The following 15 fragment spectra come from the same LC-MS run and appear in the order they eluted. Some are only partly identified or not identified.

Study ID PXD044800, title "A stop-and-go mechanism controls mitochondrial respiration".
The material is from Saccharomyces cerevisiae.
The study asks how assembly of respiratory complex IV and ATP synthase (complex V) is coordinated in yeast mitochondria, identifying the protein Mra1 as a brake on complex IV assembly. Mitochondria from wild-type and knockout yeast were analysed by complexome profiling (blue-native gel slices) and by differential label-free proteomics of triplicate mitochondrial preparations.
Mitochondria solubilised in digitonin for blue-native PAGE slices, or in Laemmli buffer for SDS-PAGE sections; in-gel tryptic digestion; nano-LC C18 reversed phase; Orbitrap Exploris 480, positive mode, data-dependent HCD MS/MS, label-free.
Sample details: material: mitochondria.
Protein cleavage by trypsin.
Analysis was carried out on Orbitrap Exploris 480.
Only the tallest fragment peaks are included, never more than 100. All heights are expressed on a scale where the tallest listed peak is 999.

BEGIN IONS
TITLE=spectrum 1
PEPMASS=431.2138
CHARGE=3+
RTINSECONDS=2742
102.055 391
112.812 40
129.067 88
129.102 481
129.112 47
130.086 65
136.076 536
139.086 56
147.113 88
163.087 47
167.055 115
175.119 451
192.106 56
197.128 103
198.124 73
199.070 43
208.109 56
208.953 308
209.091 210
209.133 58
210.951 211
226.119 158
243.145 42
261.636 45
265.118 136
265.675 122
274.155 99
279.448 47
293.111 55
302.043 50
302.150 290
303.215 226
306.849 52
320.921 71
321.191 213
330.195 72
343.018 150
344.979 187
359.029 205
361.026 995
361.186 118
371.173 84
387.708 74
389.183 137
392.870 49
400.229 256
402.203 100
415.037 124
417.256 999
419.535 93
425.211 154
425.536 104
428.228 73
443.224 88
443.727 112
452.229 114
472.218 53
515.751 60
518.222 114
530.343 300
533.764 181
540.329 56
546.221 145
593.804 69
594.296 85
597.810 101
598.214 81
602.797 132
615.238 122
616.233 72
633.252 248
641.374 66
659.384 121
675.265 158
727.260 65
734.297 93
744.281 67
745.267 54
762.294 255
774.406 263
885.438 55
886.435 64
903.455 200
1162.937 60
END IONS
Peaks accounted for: 175.119 is y1, 303.215 is y2, 417.256 is y3, 209.133 is y3++, 530.343 is y4, 265.675 is y4++, 659.384 is y5, 330.195 is y5++, 774.406 is y6, 387.708 is y6++, 903.455 is y7, 452.229 is y7++, 533.764 is y8++, 597.810 is y9++, 226.119 is b2, 389.183 is b3, 518.222 is b4, 633.252 is b5, 762.294 is b6, 400.229 is y3-NH3, 641.374 is y5-H2O, 321.191 is y5-H2O++, 885.438 is y7-H2O, 886.435 is y7-NH3, 443.224 is y7-H2O++, 208.109 is b2-H2O, 209.091 is b2-NH3, 371.173 is b3-H2O, 615.238 is b5-H2O, 616.233 is b5-NH3, 744.281 is b6-H2O, 745.267 is b6-NH3, 198.124 is a2, 361.186 is a3, 734.297 is a6, 425.211 is p-H2O+++, 425.536 is p-NH3+++, 243.145 is internal NK, 265.118 is internal YE-CO, 293.111 is internal YE, 102.055 is Imm-E, 136.076 is Imm-Y
Suggested sequence: N[Ammonia-loss]KYEDEINKR, 0.90

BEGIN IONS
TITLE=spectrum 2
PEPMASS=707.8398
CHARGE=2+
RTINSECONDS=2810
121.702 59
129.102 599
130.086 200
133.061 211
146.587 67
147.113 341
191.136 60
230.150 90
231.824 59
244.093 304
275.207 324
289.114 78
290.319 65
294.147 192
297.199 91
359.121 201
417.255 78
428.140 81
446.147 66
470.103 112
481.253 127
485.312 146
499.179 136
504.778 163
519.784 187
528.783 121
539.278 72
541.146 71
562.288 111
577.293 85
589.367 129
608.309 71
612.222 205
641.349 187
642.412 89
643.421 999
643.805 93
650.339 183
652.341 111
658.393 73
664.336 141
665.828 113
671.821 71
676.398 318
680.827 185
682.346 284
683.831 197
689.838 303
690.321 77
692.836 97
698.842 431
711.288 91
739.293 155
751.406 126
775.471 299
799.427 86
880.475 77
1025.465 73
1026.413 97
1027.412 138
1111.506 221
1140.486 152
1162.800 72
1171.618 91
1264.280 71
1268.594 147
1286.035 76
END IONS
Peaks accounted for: none made
Suggested sequence: no reliable match

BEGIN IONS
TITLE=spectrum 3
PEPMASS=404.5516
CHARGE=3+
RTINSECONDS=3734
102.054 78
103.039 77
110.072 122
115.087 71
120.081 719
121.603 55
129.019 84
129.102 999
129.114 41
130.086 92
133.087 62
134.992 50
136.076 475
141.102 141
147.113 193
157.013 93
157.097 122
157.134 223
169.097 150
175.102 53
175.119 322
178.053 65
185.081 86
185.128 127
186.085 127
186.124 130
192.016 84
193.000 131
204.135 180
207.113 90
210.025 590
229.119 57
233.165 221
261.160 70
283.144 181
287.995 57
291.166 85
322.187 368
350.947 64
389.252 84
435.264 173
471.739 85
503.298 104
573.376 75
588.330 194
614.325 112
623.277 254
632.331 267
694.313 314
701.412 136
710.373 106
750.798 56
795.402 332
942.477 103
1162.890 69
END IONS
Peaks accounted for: 147.113 is y1, 204.135 is y2, 389.252 is y3, 503.298 is y4, 632.331 is y5, 795.402 is y6, 942.477 is y7, 471.739 is y7++, 157.097 is b2, 130.086 is y1-NH3, 186.124 is y2-H2O, 614.325 is y5-H2O, 129.102 is a2, 233.165 is internal IF-CO, 261.160 is internal IF, 102.054 is Imm-E, 120.081 is Imm-F, 136.076 is Imm-Y
Suggested sequence: GVIFYENK[Carbamidomethyl]GK, 0.75

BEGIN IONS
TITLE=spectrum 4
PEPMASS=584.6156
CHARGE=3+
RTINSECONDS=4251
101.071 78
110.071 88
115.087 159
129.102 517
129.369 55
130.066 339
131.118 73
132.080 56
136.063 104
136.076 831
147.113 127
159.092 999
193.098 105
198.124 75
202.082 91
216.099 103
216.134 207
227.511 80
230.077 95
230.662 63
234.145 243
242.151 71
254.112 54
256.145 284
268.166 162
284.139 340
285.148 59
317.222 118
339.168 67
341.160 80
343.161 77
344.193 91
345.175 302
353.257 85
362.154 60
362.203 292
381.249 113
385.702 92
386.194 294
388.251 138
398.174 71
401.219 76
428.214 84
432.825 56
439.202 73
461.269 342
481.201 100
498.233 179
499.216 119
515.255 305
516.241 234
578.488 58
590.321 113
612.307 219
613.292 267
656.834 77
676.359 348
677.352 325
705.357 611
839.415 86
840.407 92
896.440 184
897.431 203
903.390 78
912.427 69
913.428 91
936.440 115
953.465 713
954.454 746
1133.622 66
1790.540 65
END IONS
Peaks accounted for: 147.113 is y1, 234.145 is y2, 362.203 is y3, 461.269 is y4, 590.321 is y5, 677.352 is y6, 840.407 is y7, 897.431 is y8, 954.454 is y9, 216.134 is b2, 401.219 is b4, 515.255 is b5, 612.307 is b6, 428.214 is b8++, 912.427 is b9, 129.102 is y1-H2O, 344.193 is y3-H2O, 345.175 is y3-NH3, 936.440 is y9-H2O, 198.124 is b2-H2O, 498.233 is b5-NH3, 216.099 is internal QS, 256.145 is internal PW-CO, 284.139 is internal PW, 341.160 is internal PWG, 101.071 is Imm-Q, 136.076 is Imm-Y, 159.092 is Imm-W
Suggested sequence: SKNANPWGGYSQ[Deamidated]VQSK, 0.95

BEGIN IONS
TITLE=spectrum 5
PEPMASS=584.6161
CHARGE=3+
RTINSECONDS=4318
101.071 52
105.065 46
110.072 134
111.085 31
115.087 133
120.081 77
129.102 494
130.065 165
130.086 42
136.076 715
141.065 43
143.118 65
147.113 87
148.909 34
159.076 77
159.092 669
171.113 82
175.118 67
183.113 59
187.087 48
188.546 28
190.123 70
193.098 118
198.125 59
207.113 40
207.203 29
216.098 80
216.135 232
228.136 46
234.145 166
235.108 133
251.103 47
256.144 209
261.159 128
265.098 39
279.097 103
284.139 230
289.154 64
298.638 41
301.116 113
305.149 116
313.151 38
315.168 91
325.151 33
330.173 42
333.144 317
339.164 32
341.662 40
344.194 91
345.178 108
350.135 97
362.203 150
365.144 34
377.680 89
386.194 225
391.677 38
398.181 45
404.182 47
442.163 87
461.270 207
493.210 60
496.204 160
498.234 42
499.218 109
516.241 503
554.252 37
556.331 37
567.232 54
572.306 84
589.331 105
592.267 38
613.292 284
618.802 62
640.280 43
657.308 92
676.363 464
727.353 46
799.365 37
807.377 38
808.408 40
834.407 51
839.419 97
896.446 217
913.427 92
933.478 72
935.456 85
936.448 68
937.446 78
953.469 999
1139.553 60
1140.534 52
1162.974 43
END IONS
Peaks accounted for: 147.113 is y1, 234.145 is y2, 362.203 is y3, 461.270 is y4, 589.331 is y5, 676.363 is y6, 839.419 is y7, 896.446 is y8, 953.469 is y9, 1139.553 is y10, 618.802 is y11++, 216.135 is b2, 330.173 is b3, 516.241 is b5, 613.292 is b6, 799.365 is b7, 913.427 is b9, 129.102 is y1-H2O, 130.086 is y1-NH3, 344.194 is y3-H2O, 345.178 is y3-NH3, 572.306 is y5-NH3, 935.456 is y9-H2O, 936.448 is y9-NH3, 198.125 is b2-H2O, 313.151 is b3-NH3, 498.234 is b5-H2O, 499.218 is b5-NH3, 298.638 is b6-NH3++, 391.677 is b7-NH3++, 216.098 is internal SQ, 228.136 is internal QV, 251.103 is internal YS, 256.144 is internal PW-CO, 284.139 is internal PW, 301.116 is internal NAN[Deamidated], 315.168 is internal SQV, 365.144 is internal GGYS, 398.181 is internal PWGG, 101.071 is Imm-Q, 136.076 is Imm-Y, 159.092 is Imm-W, 937.446 is y9-NH3 isotope
Suggested sequence: SKNAN[Deamidated]PWGGYSQVQSK, 0.70; alternatively SKN[Deamidated]ANPWGGYSQVQSK, 0.25

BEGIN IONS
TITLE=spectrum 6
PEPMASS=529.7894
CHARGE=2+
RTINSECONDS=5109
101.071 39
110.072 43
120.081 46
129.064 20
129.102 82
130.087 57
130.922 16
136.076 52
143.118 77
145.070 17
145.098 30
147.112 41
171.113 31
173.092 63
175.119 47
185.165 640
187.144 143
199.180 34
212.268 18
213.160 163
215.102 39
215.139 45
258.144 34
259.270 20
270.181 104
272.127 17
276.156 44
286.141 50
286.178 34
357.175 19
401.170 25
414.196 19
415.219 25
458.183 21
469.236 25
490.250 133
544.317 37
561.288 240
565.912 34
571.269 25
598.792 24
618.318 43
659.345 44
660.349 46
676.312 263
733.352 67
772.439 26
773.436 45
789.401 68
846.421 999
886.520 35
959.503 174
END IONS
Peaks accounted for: 147.112 is y1, 490.250 is y4, 561.288 is y5, 676.312 is y6, 789.401 is y7, 846.421 is y8, 959.503 is y9, 213.160 is b2, 270.181 is b3, 129.102 is y1-H2O, 130.087 is y1-NH3, 415.219 is y3-H2O, 185.165 is a2, 101.071 is internal AG-CO, 129.064 is internal AG, 143.118 is internal LG-CO, 171.113 is internal LG, 286.141 is internal GID, 357.175 is internal GIDA
Suggested sequence: VLGIDAGE[Methyl]E[Methyl]K, 0.90

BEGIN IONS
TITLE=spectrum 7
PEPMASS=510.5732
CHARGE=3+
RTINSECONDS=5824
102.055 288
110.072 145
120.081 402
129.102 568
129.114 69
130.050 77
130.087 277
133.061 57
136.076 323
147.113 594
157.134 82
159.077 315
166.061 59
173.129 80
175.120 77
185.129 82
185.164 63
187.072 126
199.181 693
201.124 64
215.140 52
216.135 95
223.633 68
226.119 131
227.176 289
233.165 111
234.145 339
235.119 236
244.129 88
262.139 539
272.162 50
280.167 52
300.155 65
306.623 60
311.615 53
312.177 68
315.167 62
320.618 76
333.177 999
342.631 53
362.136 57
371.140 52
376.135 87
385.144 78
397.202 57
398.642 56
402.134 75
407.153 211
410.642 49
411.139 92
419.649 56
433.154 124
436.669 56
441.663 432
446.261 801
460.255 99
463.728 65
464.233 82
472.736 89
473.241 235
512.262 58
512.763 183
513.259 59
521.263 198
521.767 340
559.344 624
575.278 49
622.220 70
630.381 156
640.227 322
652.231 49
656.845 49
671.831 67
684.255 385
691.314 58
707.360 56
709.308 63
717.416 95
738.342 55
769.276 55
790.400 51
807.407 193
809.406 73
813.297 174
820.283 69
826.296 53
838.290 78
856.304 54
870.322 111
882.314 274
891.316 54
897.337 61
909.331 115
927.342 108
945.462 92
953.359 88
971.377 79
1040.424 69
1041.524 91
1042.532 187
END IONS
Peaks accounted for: 147.113 is y1, 262.139 is y2, 333.177 is y3, 446.261 is y4, 223.633 is y4++, 559.344 is y5, 630.381 is y6, 717.416 is y7, 684.255 is b6, 813.297 is b7, 129.102 is y1-H2O, 130.087 is y1-NH3, 244.129 is y2-H2O, 315.167 is y3-H2O, 882.314 is b8-H2O, 953.359 is b9-H2O, 272.162 is internal SAL, 300.155 is internal IAD, 102.055 is Imm-E, 120.081 is Imm-F
Suggested sequence: DAPTFQESALIADK, carrying an aluminium ion in place of three protons (+23.958 Da) at an undetermined site, 0.90

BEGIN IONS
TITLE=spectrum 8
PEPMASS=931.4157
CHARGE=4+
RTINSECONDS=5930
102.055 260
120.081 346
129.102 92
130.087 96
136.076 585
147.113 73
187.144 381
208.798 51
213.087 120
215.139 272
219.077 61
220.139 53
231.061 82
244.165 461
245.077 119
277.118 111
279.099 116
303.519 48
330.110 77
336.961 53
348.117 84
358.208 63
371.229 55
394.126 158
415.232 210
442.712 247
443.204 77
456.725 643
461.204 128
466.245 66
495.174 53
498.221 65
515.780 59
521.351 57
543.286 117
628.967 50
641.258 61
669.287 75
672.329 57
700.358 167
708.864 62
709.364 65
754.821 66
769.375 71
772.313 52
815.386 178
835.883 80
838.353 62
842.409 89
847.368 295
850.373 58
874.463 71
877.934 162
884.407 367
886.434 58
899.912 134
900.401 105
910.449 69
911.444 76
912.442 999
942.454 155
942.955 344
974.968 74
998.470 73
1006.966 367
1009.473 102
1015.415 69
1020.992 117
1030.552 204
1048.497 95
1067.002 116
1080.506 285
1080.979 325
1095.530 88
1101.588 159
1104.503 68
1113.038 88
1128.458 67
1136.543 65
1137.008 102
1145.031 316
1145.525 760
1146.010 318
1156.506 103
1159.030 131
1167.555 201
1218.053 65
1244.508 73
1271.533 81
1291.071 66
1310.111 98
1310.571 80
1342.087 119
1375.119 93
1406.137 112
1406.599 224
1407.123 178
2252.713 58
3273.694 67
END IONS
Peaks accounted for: none made
Suggested sequence: unidentified

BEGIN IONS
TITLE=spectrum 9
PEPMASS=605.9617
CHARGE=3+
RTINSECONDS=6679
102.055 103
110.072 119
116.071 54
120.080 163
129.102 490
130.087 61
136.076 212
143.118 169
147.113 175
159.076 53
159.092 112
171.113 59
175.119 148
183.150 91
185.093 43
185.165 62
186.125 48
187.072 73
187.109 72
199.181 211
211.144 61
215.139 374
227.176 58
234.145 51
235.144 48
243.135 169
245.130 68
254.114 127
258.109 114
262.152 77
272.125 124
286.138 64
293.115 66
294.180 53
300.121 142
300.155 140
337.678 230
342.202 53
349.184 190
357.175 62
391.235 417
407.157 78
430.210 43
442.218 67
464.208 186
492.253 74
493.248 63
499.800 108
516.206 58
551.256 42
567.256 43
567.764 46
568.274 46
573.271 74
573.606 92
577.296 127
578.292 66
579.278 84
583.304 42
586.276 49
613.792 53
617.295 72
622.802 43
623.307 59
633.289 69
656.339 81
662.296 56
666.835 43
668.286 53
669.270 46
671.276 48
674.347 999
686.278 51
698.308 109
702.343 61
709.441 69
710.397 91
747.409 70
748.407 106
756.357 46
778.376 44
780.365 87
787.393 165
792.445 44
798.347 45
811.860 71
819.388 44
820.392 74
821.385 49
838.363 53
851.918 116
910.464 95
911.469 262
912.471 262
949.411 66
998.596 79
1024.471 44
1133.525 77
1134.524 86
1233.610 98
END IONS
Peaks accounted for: 175.119 is y1, 262.152 is y2, 349.184 is y3, 464.208 is y4, 577.296 is y5, 674.347 is y6, 337.678 is y6++, 583.304 is y10++, 243.135 is b2, 300.155 is b3, 821.385 is b15++, 656.339 is y6-H2O, 778.376 is y14-H2O++, 633.289 is b6-H2O, 215.139 is a2, 102.055 is Imm-E, 120.080 is Imm-F
Suggested sequence: LEGIDVFDTKPLDSSR, carrying an aluminium ion in place of three protons (+23.958 Da) at an undetermined site, 0.90

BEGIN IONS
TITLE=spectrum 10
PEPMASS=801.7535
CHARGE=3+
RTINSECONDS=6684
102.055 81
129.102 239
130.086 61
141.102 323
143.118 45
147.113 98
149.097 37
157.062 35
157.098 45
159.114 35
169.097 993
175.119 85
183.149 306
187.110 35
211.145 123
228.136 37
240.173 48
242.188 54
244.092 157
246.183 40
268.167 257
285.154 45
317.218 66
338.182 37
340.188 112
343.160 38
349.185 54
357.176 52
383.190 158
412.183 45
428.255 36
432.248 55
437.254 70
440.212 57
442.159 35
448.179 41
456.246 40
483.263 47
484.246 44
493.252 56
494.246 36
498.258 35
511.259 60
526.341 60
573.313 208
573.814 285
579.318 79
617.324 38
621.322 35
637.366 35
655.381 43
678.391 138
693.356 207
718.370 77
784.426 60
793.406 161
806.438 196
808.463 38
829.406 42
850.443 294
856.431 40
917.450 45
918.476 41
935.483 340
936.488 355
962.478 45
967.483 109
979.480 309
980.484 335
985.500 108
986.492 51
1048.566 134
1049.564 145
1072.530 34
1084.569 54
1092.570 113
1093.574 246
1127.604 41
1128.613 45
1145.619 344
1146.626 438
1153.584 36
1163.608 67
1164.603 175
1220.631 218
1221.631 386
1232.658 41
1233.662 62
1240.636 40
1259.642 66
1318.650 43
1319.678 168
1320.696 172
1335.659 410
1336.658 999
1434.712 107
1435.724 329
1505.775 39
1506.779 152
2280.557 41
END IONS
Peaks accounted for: 147.113 is y1, 246.183 is y2, 317.218 is y3, 159.114 is y3++, 432.248 is y4, 579.318 is y5, 693.356 is y6, 806.438 is y7, 935.483 is y8, 1048.566 is y9, 1145.619 is y10, 573.313 is y10++, 1232.658 is y11, 1319.678 is y12, 1505.775 is y14, 242.188 is b2, 428.255 is b4, 655.381 is b6, 985.500 is b9, 493.252 is b9++, 1084.569 is b10, 986.492 is b18++, 129.102 is y1-H2O, 130.086 is y1-NH3, 338.182 is y6-H2O++, 1127.604 is y10-H2O, 1128.613 is y10-NH3, 979.480 is y18-H2O++, 1072.530 is y20-H2O++, 340.188 is b3-NH3, 637.366 is b6-H2O, 967.483 is b9-H2O, 484.246 is b9-H2O++, 1153.584 is b11-H2O, 1240.636 is b12-H2O, 357.176 is internal ELN, 102.055 is Imm-E, 573.814 is y10++ isotope, 936.488 is y8 isotope, 1049.564 is y9 isotope, 1146.626 is y10 isotope, 1233.662 is y11 isotope
Suggested sequence: LKN[Deamidated]AVQNESVSSPIELNFDAVK, 0.55; alternatively LKNAVQ[Deamidated]NESVSSPIELNFDAVK, 0.45

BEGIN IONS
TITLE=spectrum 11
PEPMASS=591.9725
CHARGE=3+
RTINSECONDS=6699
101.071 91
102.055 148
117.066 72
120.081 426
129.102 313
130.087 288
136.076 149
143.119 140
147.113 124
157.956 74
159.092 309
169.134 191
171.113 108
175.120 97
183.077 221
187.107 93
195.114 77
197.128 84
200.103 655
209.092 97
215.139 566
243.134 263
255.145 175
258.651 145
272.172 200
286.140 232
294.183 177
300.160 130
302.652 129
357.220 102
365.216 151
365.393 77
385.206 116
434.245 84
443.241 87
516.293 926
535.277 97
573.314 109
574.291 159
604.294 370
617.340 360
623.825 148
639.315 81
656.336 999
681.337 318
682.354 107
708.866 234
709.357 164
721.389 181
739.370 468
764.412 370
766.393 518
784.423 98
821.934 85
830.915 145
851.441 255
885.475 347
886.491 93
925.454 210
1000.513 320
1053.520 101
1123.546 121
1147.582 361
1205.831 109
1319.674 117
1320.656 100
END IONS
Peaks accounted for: 175.120 is y1, 656.336 is y6, 784.423 is y7, 885.475 is y8, 443.241 is y8++, 1000.513 is y9, 1147.582 is y10, 574.291 is y10++, 623.825 is y11++, 681.337 is y12++, 766.393 is y14++, 830.915 is y15++, 243.134 is b2, 300.160 is b3, 639.315 is y6-NH3, 434.245 is y8-H2O++, 215.139 is a2, 286.140 is internal GID, 385.206 is internal GIDV, 102.055 is Imm-E, 120.081 is Imm-F
Suggested sequence: LEGIDVFDTKPLD[Dehydrated]SSR, 0.35; alternatively LEGIDVFDTKPLDS[Dehydrated]SR, 0.25; alternatively LEGIDVFDTKPLDSS[Dehydrated]R, 0.25

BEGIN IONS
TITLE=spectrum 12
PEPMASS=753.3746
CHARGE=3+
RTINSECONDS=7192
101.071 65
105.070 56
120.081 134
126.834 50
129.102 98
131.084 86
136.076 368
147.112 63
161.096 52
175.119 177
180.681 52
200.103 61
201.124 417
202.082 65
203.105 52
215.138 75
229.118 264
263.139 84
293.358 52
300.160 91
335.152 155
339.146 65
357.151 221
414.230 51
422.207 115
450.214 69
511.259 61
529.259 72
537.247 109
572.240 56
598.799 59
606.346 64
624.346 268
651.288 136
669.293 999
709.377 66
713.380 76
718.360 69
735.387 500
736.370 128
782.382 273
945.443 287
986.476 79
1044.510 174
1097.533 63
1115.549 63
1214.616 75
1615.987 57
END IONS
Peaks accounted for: 357.151 is y4, 572.240 is y6, 669.293 is y7, 335.152 is y7++, 782.382 is y8, 945.443 is y9, 1044.510 is y10, 229.118 is b2, 300.160 is b3, 529.259 is b5, 713.380 is b7, 1115.549 is b11, 1214.616 is b12, 202.082 is y3-H2O, 339.146 is y4-H2O, 651.288 is y7-H2O, 511.259 is b5-H2O, 624.346 is b6-H2O, 1097.533 is b11-H2O, 201.124 is a2, 200.103 is internal AQ, 215.138 is internal TL, 263.139 is internal VY, 101.071 is Imm-Q, 136.076 is Imm-Y
Suggested sequence: DIAQTLANSSNVVYLPSQHSGG, 0.99

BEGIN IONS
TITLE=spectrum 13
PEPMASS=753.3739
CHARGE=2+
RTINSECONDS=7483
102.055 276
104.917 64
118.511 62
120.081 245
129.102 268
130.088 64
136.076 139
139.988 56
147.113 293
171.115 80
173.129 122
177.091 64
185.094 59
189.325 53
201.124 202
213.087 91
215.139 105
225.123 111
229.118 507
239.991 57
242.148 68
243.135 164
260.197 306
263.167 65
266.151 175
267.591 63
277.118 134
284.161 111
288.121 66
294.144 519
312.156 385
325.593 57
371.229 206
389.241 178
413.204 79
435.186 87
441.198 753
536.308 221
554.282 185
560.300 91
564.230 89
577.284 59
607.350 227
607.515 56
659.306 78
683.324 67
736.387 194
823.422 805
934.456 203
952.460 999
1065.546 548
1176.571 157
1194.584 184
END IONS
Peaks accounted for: 147.113 is y1, 260.197 is y2, 389.241 is y3, 536.308 is y4, 607.350 is y5, 736.387 is y6, 823.422 is y7, 952.460 is y8, 1065.546 is y9, 1194.584 is y10, 213.087 is b2, 312.156 is b3, 441.198 is b4, 554.282 is b5, 683.324 is b6, 129.102 is y1-H2O, 130.088 is y1-NH3, 371.229 is y3-H2O, 934.456 is y8-H2O, 1176.571 is y10-H2O, 294.144 is b3-H2O, 185.094 is a2, 284.161 is a3, 413.204 is a4, 173.129 is internal TV-CO, 201.124 is internal TV, 215.139 is internal EL-CO, 225.123 is internal EL-H2O, 229.118 is internal VE, 243.135 is internal EL, 277.118 is internal FE, 288.121 is internal SEA, 435.186 is internal SEAF, 102.055 is Imm-E, 120.081 is Imm-F
Suggested sequence: [Glu->pyro-Glu]-ETVELESEAFELK, 0.75

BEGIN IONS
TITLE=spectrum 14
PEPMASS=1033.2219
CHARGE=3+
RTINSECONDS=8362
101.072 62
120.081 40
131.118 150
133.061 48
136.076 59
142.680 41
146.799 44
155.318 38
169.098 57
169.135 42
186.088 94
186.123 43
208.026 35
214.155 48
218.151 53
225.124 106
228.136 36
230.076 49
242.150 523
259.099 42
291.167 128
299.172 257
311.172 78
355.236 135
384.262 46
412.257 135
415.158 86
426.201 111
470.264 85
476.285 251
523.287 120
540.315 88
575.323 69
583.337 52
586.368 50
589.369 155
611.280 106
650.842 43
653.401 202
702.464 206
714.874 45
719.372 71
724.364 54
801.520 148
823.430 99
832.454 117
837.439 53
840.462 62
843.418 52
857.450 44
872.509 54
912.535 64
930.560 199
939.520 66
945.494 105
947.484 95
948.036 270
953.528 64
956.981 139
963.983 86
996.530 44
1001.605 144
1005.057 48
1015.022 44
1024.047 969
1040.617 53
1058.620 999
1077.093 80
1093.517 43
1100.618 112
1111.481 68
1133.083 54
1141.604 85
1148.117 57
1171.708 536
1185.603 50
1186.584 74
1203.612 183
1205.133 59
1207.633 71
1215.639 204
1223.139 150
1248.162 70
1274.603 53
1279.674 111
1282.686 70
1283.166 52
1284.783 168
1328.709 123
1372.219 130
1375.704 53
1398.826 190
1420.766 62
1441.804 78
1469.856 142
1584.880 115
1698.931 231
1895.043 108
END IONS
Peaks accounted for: 291.167 is y3, 476.285 is y4, 589.369 is y5, 702.464 is y6, 801.520 is y7, 930.560 is y8, 1001.605 is y9, 1058.620 is y10, 1171.708 is y11, 1284.783 is y12, 1398.826 is y13, 1469.856 is y14, 1584.880 is y15, 1698.931 is y16, 1895.043 is y18, 948.036 is y18++, 1005.057 is y19++, 1077.093 is y21++, 1141.604 is y22++, 1223.139 is y23++, 1279.674 is y24++, 1372.219 is y26++, 242.150 is b2, 355.236 is b3, 412.257 is b4, 540.315 is b5, 653.401 is b6, 945.494 is b8, 1203.612 is b11, 912.535 is y8-H2O, 1040.617 is y10-H2O, 939.520 is y18-NH3++, 996.530 is y19-NH3++, 1133.083 is y22-NH3++, 225.124 is b2-NH3, 523.287 is b5-NH3, 1185.603 is b11-H2O, 1186.584 is b11-NH3, 214.155 is a2, 384.262 is a4, 186.088 is internal GQ, 228.136 is internal NL, 230.076 is internal ND, 299.172 is internal QLG, 311.172 is internal NPV, 415.158 is internal NDAN, 426.201 is internal PVND, 611.280 is internal PVNDAN, 101.072 is Imm-Q, 136.076 is Imm-Y
Suggested sequence: LQLGQLYESGNPVNDANLLGAEVLIK[Carbamidomethyl]GSK, 0.70

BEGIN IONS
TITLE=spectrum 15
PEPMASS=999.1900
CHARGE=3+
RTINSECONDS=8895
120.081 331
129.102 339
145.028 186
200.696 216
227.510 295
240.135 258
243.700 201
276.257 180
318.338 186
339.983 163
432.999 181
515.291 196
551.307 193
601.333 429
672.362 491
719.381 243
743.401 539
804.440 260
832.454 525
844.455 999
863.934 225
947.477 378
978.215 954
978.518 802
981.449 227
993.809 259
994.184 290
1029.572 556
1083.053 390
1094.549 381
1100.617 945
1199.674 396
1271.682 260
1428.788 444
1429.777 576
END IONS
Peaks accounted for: 601.333 is y5, 672.362 is y6, 743.401 is y7, 844.455 is y8, 1029.572 is y9, 515.291 is y9++, 1100.617 is y10, 1199.674 is y11, 1428.788 is y14, 719.381 is b6, 832.454 is b7, 947.477 is b8, 1094.549 is b9, 240.135 is b2-H2O, 120.081 is Imm-F
Suggested sequence: KESNFLIDFLM[Oxidation]GGVSAAVAK[Carbamidomethyl]TAASPIER, 0.40